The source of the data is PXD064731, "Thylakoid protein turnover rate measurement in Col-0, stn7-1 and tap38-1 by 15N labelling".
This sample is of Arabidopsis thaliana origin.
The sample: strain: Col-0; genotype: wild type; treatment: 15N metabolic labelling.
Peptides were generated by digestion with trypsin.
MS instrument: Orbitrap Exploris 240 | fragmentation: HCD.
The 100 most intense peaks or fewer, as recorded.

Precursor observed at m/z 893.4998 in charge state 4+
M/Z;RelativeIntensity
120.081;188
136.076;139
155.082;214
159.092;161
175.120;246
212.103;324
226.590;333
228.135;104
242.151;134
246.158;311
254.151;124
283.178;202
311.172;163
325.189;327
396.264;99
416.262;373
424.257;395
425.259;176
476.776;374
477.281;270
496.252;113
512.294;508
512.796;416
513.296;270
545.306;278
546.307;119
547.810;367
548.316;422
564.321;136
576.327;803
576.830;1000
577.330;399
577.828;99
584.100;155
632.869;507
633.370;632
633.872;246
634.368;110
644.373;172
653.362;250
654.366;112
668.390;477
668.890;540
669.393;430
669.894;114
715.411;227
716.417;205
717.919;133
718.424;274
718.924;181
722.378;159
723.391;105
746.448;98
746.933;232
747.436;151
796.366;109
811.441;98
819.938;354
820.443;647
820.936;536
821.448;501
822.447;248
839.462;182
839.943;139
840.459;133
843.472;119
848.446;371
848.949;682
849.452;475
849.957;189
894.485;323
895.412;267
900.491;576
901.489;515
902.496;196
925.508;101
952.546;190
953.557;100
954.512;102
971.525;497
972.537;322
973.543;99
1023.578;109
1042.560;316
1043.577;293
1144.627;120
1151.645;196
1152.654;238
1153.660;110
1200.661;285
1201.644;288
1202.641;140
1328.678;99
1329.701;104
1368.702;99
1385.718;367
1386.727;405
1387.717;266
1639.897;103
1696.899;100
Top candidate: NPLVSAASVIAAGLAVGLASIGPGVGQGTAAGQAVEGIAR (0.99)
Modifications: none | Chemical formula: C155H264N46O50 | Precursor mass error: +4.8 ppm | Neutral mass: 3569.970 Da | Residues whose order the peaks leave open: N1-P2, S5-A7, S8-V9, A12-G13, L14-I21, P23-V25, Q27-T29, G37-I38
Peak identities: 175.120 -> y1, 212.103 -> b2, 228.135 -> internal-AVG, 242.151 -> internal-AGL, 246.158 -> y2, 254.151 -> internal-PGV, 311.172 -> internal-GPGV, 325.189 -> b3, 396.264 -> a4, 416.262 -> y4, 424.257 -> b4, 425.259 -> b4 M+1, 496.252 -> internal-PGVGQG, 545.306 -> y5, 546.307 -> y5 M+1, 564.321 -> b6-H2O, 644.373 -> y6, 653.362 -> b7, 654.366 -> b7 M+1, 715.411 -> y7, 716.417 -> y7 M+1, 722.378 -> b8-H2O, 819.938 -> y18 2+, 820.443 -> y18 2+ M+1, 839.462 -> b9, 839.943 -> y19-NH3 2+, 840.459 -> b9 M+1, 843.472 -> y8, 848.446 -> y19 2+, 848.949 -> y19 2+ M+1, 849.452 -> y19 2+ M+2, 849.957 -> y19 2+ M+3, 900.491 -> y9, 901.489 -> y9 M+1, 902.496 -> y9 M+2, 952.546 -> b10, 953.557 -> b10 M+1, 954.512 -> y10-NH3, 971.525 -> y10, 972.537 -> y10 M+1, 973.543 -> y10 M+2, 1023.578 -> b11, 1042.560 -> y11, 1151.645 -> b13, 1152.654 -> b13 M+1, 1153.660 -> b13 M+2, 1328.678 -> y14, 1368.702 -> y15-NH3, 1385.718 -> y15, 1386.727 -> y15 M+1